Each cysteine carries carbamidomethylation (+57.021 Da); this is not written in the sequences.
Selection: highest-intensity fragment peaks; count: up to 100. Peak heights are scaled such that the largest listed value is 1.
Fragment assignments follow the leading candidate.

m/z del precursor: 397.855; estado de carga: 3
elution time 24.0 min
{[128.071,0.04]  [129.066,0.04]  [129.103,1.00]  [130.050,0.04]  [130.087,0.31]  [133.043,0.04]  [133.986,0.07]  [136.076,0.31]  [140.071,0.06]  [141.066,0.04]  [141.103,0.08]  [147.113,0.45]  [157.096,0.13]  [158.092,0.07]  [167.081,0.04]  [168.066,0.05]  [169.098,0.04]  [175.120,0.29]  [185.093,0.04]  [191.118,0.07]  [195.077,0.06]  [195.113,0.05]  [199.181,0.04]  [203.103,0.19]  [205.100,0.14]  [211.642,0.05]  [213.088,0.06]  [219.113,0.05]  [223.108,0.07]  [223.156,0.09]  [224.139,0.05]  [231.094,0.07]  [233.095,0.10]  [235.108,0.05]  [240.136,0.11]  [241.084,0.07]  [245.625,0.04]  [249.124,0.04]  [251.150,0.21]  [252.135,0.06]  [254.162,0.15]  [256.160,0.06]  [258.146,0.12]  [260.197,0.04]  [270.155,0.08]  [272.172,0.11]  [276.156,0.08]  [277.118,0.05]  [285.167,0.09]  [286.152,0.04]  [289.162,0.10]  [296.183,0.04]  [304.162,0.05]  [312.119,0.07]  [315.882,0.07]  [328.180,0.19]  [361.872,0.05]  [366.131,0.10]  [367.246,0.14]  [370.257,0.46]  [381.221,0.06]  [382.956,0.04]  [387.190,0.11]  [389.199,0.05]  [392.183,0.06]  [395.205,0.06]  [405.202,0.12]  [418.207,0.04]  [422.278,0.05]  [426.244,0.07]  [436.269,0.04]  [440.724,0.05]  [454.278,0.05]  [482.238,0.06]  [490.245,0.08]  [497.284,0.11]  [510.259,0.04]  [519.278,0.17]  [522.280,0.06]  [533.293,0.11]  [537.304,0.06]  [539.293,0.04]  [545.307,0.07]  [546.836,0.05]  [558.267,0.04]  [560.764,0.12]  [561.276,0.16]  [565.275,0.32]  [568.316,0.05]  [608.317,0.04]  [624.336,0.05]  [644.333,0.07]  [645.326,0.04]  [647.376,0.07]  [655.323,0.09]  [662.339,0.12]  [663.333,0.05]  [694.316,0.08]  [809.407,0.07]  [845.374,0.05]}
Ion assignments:
147.113  y1
276.156  y2
405.202  y3
203.103  y3++
533.293  y4
662.339  y5
809.407  y6
440.724  y7++
560.764  y9++
312.119  b3
129.103  y1-H2O
130.087  y1-NH3
258.146  y2-H2O
387.190  y3-H2O
644.333  y5-H2O
366.131  b4-NH3
392.183  p-NH3+++
Matches:
* AQ[Ammonia-loss]EAFEKEEK: likely, 75%
* another sequence or form: long shot, 25%

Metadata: Sample from Bombyx mori. The proteins were cleaved with trypsin. Instrument: Orbitrap Exploris 480; fragmentation: HCD.